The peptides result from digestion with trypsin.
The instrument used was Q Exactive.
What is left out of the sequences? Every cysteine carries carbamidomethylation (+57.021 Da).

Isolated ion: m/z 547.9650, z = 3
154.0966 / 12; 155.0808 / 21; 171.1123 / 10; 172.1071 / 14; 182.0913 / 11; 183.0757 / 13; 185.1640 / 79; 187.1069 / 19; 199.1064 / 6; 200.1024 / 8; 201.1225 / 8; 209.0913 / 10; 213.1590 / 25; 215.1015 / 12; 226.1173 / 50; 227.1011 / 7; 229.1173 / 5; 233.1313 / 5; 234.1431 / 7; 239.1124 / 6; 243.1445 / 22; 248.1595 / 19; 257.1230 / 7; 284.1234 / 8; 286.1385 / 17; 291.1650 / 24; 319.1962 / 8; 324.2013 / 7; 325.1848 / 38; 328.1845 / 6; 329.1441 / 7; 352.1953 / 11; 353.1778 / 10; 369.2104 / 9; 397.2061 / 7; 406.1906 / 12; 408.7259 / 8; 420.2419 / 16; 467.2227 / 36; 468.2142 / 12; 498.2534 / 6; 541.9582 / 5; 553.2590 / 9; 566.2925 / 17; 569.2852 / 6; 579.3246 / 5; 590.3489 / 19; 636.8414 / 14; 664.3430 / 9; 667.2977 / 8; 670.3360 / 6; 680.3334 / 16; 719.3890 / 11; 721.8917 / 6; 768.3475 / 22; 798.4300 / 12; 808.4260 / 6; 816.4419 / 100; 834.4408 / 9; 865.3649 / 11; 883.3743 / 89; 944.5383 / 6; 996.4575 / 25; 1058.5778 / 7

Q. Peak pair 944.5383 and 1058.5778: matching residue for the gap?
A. Taking the difference yields 114.0395, in agreement with asparagine (N), residue mass 114.0429.

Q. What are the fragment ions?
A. {"248.1595": "y2", "319.1962": "y3", "420.2419": "y4", "590.3489": "y6", "719.3890": "y7", "816.4419": "y8", "408.7259": "y8++", "944.5383": "y9", "1058.5778": "y10", "579.3246": "y11++", "636.8414": "y12++", "721.8917": "y14++", "200.1024": "b2", "257.1230": "b3", "798.4300": "y8-H2O", "182.0913": "b2-H2O", "183.0757": "b2-NH3", "239.1124": "b3-H2O", "352.1953": "b4-H2O", "353.1778": "b4-NH3", "467.2227": "b5-H2O", "566.2925": "b6-H2O", "680.3334": "b7-H2O", "808.4260": "b8-H2O", "172.1071": "a2", "541.9582": "parent-H2O+++", "284.1234": "PEG internal", "286.1385": "GID internal", "328.1845": "IDV internal", "329.1441": "DVN internal", "397.2061": "PEGI internal", "498.2534": "PEGIT internal"}

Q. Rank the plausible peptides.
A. QAGIDVNKPEGITATK, probability 99%